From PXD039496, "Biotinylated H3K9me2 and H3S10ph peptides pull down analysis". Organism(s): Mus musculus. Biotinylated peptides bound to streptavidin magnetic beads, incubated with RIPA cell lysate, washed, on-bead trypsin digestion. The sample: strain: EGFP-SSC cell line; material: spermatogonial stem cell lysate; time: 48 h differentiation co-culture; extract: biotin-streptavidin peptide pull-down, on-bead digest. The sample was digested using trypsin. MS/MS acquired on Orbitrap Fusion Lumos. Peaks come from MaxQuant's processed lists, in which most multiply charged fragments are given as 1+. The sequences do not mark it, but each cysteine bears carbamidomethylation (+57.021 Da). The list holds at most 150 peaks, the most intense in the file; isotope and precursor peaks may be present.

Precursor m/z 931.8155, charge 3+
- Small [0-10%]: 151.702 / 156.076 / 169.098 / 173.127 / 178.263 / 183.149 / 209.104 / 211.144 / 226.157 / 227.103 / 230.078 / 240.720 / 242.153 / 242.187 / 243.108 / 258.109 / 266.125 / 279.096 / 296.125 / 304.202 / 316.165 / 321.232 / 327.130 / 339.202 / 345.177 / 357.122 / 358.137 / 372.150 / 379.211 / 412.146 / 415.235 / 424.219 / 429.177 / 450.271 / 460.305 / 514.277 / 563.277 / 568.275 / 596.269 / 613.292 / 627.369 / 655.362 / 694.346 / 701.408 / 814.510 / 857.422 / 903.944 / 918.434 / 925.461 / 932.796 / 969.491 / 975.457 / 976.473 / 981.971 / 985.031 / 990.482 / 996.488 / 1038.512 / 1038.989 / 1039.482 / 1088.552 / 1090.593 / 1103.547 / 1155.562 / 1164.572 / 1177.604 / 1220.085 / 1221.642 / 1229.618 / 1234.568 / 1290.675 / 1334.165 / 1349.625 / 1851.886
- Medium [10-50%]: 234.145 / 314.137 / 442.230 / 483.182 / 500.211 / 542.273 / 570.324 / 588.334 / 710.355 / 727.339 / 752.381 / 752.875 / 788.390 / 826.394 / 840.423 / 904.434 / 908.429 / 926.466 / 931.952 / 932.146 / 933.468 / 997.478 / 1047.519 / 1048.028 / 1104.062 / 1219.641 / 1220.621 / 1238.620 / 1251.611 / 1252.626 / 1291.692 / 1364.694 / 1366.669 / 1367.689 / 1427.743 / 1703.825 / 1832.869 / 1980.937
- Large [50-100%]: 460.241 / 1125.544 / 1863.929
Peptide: KPLQEDDVAEIQHAEEFLIKPESK 99%
Molecular formula: C124H197N31O42; Calculated mass: 2792.4232 Da; Mass error: +0.5 ppm; Intensity explained: 46%; Protein match: H/ACA ribonucleoprotein complex subunit DKC1 (Dkc1, Q9ESX5); Residues: 20-43; Protein's organism: Mus musculus; Order not shown by the fragments: K1-P2, L3-D7, P21-E22, S23-K24
Fragment matches: [(234.145, "y2"), (460.241, "y4"), (588.334, "y5"), (701.408, "y6"), (814.510, "y7"), (1090.593, "y9"), (1219.641, "y10"), (1290.675, "y11"), (1427.743, "y12"), (226.157, "b2"), (826.394, "b7"), (925.461, "b8"), (996.488, "b9"), (1125.544, "b10"), (563.277, "b10++"), (1238.620, "b11"), (1366.669, "b12"), (752.381, "b13++"), (1703.825, "b15"), (1832.869, "b16"), (990.482, "b17++"), (1103.547, "b19++"), (345.177, "y3-H2O"), (442.230, "y4-H2O"), (570.324, "y5-H2O"), (926.466, "y16-NH3++"), (1155.562, "y20-NH3++"), (321.232, "b3-H2O"), (450.271, "b4-NH3"), (694.346, "b6-NH3"), (908.429, "b8-NH3"), (1220.621, "b11-H2O"), (981.971, "b17-NH3++"), (1038.512, "b18-NH3++"), (183.149, "int PL-CO"), (209.104, "int HA"), (211.144, "int PL"), (227.103, "int PE"), (242.187, "int IK"), (258.109, "int QE"), (266.125, "int QH"), (296.125, "int PES-H2O"), (314.137, "int PES"), (339.202, "int PLQ"), (379.211, "int IQH")]